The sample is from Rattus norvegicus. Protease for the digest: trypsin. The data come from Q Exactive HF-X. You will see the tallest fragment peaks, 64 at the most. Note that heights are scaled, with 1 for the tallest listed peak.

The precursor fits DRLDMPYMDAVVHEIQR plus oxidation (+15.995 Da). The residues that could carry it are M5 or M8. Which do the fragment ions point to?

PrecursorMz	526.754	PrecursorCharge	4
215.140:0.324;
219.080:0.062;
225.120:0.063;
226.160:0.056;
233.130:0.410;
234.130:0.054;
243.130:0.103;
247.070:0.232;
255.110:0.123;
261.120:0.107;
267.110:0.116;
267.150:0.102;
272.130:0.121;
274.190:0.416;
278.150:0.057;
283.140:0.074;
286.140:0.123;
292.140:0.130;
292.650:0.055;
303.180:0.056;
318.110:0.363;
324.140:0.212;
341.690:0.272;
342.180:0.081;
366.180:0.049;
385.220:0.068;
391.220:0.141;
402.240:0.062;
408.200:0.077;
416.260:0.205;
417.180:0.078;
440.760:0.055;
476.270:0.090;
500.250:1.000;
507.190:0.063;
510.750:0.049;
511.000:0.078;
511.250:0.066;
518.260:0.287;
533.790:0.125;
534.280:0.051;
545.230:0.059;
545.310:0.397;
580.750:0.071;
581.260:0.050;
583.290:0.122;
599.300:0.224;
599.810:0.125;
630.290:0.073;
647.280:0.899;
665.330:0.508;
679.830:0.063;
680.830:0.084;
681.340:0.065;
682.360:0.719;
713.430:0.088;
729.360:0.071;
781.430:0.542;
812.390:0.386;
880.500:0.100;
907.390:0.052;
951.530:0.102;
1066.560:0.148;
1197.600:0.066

Localized to M5: DRLDM(ox)PYMDAVVHEIQR. What is seen for b5++ at 324.140, y10++ at 599.300 and b5 at 647.280 fits M5 and does not fit M8.

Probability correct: 0.99
Peak labels:
500.250	b4
647.280	b5
682.360	y5
781.430	y6
665.330	y5-NH3
545.310	y4
318.110	int(MDA)
341.690	y5++
599.300	y10++
324.140	b5++
416.260	y3
1066.560	y9
391.220	y6++
533.790	y9++
255.110	b2-NH3
286.140	int(DAV)
272.130	b2
267.110	int(HE)
261.120	int(PY)
951.530	y8
880.500	y7
476.270	y8++
680.830	y11++
511.000	precursor-CH4SO++++ 13C
417.180	int(MDAV)
729.360	y12++
385.220	b3
1197.600	y10
511.250	precursor-CH4SO++++ 13C2
507.190	int(PYMD)
303.180	y2
440.760	y7++
907.390	b7
510.750	precursor-CH4SO++++